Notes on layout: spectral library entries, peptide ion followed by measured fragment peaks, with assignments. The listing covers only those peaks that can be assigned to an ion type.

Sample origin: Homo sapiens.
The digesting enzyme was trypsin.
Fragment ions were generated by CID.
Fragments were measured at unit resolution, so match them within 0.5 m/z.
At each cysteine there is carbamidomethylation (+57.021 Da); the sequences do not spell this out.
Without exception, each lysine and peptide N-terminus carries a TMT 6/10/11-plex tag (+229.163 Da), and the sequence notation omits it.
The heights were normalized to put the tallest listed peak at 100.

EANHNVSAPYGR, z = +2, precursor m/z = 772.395
331.40	6	a1
359.32	12	b1
432.33	6	y8^2
475.28	8	y4-NH3
492.21	19	y4
544.36	12	b3
563.35	8	y5
632.35	9	y6-H2O
650.31	23	y6
651.35	6	y6 isotope
653.38	9	a4
681.45	12	b4
731.52	12	y7-H2O
749.34	11	y7
763.50	100	parent-H2O^2
795.46	20	b5
863.50	20	y8
894.54	23	b6
895.42	7	b6 isotope
981.60	9	b7
1000.49	19	y9
1001.56	6	y9 isotope
1034.62	15	b8-H2O
1035.61	10	b8-H2O isotope
1052.55	19	b8
1053.63	11	b8 isotope
1114.59	18	y10
1115.53	8	y10 isotope
1185.62	22	y11
1186.67	10	y11 isotope
1369.70	6	b11
1370.74	6	b11 isotope
Conf.: confident